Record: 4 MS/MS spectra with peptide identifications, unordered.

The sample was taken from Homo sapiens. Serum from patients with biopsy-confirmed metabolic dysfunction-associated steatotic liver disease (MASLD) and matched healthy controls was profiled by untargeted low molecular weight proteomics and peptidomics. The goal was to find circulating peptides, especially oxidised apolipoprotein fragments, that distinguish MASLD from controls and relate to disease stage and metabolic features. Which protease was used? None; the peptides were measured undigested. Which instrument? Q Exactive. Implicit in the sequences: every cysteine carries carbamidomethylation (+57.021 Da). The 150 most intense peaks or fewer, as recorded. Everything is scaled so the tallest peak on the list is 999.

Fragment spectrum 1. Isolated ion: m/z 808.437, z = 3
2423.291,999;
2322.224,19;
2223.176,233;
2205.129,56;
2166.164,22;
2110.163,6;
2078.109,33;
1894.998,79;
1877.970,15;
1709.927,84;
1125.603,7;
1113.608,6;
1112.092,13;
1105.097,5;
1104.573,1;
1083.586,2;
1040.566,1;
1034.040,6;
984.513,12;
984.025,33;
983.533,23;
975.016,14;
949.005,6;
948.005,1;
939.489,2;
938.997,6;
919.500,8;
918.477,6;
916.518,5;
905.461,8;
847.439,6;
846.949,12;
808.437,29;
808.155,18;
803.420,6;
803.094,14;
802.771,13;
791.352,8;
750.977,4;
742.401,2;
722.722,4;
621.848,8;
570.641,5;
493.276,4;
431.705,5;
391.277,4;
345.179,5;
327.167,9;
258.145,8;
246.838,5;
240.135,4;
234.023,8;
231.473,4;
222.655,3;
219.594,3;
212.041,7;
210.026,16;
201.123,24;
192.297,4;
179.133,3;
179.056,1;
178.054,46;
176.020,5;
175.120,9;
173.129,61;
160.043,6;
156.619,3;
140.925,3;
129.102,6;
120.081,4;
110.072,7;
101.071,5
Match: TVGSLAGQPLQERAQAWGERLR
Confidence in the match: 90%
Modified residues: none
Elemental formula: C104H171N35O32
Residues the ladder does not order: P9-E12, R13-E19, R20-L21
Peak assignments: y1 at 175.120 | y3++ at 222.655 | y10++ at 621.848 | y14 at 1709.927 | y15++ at 919.500 | y16 at 1894.998 | y16++ at 948.005 | y17++ at 983.533 | y19 at 2166.164 | y19++ at 1083.586 | y19+++ at 722.722 | y20 at 2223.176 | y20++ at 1112.092 | y21 at 2322.224 | b2 at 201.123 | b3 at 258.145 | b4 at 345.179 | y14-NH3++ at 846.949 | y16-NH3 at 1877.970 | y16-H2O++ at 938.997 | y17-NH3++ at 975.016 | y20-H2O at 2205.129 | b3-H2O at 240.135 | b4-H2O at 327.167 | a2 at 173.129 | precursor-NH3+++ at 802.771 | precursor+++ at 808.437 | precursor at 2423.291 | immonium Q at 101.071

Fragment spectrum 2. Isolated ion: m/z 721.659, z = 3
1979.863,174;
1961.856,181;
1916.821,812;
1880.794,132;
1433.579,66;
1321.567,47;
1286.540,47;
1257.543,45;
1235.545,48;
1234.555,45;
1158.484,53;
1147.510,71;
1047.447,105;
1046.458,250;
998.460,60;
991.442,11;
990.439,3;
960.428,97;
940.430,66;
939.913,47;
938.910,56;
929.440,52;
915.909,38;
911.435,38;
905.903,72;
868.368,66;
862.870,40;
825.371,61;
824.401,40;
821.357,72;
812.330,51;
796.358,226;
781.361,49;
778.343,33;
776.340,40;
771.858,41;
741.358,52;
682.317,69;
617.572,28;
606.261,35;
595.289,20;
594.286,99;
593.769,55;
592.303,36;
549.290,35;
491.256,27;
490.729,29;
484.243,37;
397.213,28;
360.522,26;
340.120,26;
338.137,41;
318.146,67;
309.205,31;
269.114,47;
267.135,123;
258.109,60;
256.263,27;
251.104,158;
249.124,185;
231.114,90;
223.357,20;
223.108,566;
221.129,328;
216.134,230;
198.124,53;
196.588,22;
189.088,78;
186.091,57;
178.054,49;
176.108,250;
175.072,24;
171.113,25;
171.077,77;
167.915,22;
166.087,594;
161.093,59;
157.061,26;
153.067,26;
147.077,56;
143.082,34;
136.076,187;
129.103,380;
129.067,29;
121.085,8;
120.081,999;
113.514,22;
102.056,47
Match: SYSKQFTSSTSYNRGDSTF
Confidence in the match: 99%
Modified residues: none
Elemental formula: C93H135N25O35
Residues the ladder does not order: S1-Y2, K4-Q5, S11-Y12, R14-S17
Peak assignments: y1 at 166.087 | y2 at 267.135 | y6 at 682.317 | y7 at 796.358 | y9 at 1046.458 | y10 at 1147.510 | y11 at 1234.555 | y12 at 1321.567 | b2 at 251.104 | b3 at 338.137 | b5 at 594.286 | b6 at 741.358 | b8 at 929.440 | y2-H2O at 249.124 | y7-H2O at 778.343 | y14-H2O++ at 776.340 | b7-H2O at 824.401 | b7-NH3 at 825.371 | b8-H2O at 911.435 | b9-H2O at 998.460 | b11-H2O++ at 593.769 | b18-H2O at 1979.863 | b18-H2O++ at 990.439 | a2 at 223.108 | internal-SS-CO at 147.077 | internal-SS-H2O at 157.061 | internal-TS-CO at 161.093 | internal-TS-H2O at 171.077 | internal-SS at 175.072 | internal-TS at 189.088 | internal-SK-H2O at 198.124 | internal-SK at 216.134 | immonium F at 120.081 | immonium Y at 136.076 | immonium F 13C at 121.085 | b5 13C at 595.289

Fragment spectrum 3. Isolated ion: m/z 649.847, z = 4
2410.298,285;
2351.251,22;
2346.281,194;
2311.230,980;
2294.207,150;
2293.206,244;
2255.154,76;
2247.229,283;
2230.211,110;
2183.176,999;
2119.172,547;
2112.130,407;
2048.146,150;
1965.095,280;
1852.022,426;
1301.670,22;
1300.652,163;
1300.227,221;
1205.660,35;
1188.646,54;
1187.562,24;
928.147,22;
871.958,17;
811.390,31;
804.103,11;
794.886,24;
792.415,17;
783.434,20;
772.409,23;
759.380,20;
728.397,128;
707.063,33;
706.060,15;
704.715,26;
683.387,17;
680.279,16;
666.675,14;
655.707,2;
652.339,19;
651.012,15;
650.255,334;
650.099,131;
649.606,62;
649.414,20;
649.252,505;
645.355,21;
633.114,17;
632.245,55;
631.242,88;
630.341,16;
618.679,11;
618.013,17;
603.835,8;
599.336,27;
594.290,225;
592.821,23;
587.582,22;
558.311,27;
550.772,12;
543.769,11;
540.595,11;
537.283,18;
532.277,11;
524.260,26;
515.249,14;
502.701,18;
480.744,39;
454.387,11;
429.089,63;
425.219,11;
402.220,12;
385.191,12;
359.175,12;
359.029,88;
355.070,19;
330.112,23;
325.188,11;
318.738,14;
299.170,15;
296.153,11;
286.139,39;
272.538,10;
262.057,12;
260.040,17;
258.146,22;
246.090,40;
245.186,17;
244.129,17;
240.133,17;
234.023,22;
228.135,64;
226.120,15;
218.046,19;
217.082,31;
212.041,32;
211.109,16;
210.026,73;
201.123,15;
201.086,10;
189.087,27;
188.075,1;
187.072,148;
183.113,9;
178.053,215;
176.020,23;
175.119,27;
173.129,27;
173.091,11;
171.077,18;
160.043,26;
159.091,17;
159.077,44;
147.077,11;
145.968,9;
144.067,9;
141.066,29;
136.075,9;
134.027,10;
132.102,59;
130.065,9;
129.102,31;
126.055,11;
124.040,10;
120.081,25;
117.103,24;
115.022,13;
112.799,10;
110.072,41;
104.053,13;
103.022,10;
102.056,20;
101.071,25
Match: GEVQAM(+15.99)LGQSTEELRVRLASHLR
Confidence in the match: 90%
Modified residues: oxidation on M6
Elemental formula: C108H186N36O36S
Residues the ladder does not order: G1-E2, G8-L22
Peak assignments: y1 at 175.119 | y16 at 1852.022 | y16+++ at 618.013 | y17 at 1965.095 | y17+++ at 655.707 | y18 at 2112.130 | y18+++ at 704.715 | y19 at 2183.176 | y19+++ at 728.397 | y20 at 2311.230 | y21 at 2410.298 | y21++ at 1205.660 | y21+++ at 804.103 | b2 at 187.072 | b3 at 286.139 | y18-CH4SO at 2048.146 | y19-CH4SO at 2119.172 | y20-CH4SO at 2247.229 | y20-H2O at 2293.206 | a2 at 159.077 | a3 at 258.146 | precursor-H2O++++ at 645.355 | internal-ST-H2O at 171.077 | internal-ST at 189.087 | internal-VQ at 228.135 | internal-VQA at 299.170 | immonium Q at 101.071 | immonium E at 102.056 | immonium M at 104.053 | immonium H at 110.072 | b2 13C at 188.075 | y20-H2O 13C at 2294.207

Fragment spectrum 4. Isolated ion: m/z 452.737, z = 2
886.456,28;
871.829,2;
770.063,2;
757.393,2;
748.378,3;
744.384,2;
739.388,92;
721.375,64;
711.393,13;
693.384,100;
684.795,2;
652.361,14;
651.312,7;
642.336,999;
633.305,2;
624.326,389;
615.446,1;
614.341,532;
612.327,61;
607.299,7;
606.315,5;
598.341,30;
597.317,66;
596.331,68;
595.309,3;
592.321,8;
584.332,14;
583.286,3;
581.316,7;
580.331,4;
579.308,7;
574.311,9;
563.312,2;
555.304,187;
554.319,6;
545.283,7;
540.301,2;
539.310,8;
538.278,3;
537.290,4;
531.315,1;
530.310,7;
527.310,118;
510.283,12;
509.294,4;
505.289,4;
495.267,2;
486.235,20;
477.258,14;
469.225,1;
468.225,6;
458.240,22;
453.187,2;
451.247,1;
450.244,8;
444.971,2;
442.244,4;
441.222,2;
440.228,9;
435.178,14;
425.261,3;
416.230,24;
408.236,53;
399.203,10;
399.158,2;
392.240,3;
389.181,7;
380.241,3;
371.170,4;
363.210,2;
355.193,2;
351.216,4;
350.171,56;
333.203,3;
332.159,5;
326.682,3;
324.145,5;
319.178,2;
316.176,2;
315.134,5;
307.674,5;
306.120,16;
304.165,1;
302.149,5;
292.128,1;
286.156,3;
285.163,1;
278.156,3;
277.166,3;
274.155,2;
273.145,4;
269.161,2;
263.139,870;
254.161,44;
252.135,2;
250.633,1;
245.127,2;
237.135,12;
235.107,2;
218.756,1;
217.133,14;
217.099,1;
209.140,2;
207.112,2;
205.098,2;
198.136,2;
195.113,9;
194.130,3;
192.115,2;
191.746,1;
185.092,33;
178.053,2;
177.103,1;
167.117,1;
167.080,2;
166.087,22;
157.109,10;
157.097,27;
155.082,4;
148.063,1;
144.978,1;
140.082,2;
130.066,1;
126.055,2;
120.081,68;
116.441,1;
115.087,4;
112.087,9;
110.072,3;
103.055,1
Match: RPPGFSPF
Confidence in the match: 90%
Modified residues: none
Elemental formula: C44H61N11O10
Residues the ladder does not order: R1-P2
Peak assignments: y1 at 166.087 | y2 at 263.139 | y3 at 350.171 | y6 at 651.312 | b2 at 254.161 | b3 at 351.216 | b4 at 408.236 | b5 at 555.304 | b5++ at 278.156 | b6 at 642.336 | b7 at 739.388 | y2-H2O at 245.127 | y3-H2O at 332.159 | y6-H2O at 633.305 | b2-NH3 at 237.135 | b3-H2O at 333.203 | b5-H2O at 537.290 | b5-NH3 at 538.278 | b6-H2O at 624.326 | b7-H2O at 721.375 | a4 at 380.241 | a5 at 527.310 | a6 at 614.341 | a7 at 711.393 | internal-PG at 155.082 | internal-SP-CO at 157.097 | internal-SP-H2O at 167.080 | internal-PP-CO at 167.117 | internal-GF-CO at 177.103 | internal-SP at 185.092 | internal-PP at 195.113 | internal-GF at 205.098 | internal-FS-CO at 207.112 | internal-FS-H2O at 217.099 | internal-FS at 235.107 | internal-PPG at 252.135 | internal-GFS at 292.128 | internal-PGF at 302.149 | internal-PGFS at 389.181 | internal-PPGF at 399.203 | internal-PPGFS at 486.235 | internal-PPGFSP at 583.286 | immonium R-NH3 at 112.087 | immonium F at 120.081